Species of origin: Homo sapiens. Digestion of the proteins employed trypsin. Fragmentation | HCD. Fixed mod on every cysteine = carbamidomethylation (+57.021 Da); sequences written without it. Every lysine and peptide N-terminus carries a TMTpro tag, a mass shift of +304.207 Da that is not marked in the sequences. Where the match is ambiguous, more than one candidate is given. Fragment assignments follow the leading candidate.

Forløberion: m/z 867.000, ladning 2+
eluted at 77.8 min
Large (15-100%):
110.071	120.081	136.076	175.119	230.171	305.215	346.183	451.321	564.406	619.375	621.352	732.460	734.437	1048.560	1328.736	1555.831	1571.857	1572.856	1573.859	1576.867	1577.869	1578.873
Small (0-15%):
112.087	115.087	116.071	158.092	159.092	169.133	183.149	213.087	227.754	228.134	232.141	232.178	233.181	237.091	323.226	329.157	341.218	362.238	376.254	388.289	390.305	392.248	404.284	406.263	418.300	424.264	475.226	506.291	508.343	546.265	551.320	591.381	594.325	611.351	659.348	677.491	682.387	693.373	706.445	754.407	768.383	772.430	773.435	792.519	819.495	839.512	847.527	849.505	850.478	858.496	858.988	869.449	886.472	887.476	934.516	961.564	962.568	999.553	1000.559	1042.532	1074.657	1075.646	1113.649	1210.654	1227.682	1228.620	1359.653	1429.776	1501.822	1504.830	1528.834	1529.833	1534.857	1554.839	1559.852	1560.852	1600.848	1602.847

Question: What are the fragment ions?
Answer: {"y1+ +R": 175.119, "y2+ +G": 232.141, "y3+ +N": 346.183, "y4+ +E": 475.226, "y5+ +A": 546.265, "y6+ +L": 659.348, "y7+ +L": 772.430, "y8+ +N": 886.472, "y9+ +I": 999.553, "b1+ +T": 406.263, "b3+ +TN": 621.352, "b4+ +L": 734.437, "b5+ +I": 847.527, "b6+ +N": 961.564, "b7+ +L": 1074.657, "y1-NH3+": 158.092, "y3-NH3+": 329.157, "y8-NH3+": 869.449, "a4+": 706.445, "immonium R-NH3": 112.087, "intact tag": 305.215, "y8+ 13C": 887.476}

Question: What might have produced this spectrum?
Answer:
- TTNLINLLAENGR (almost certain)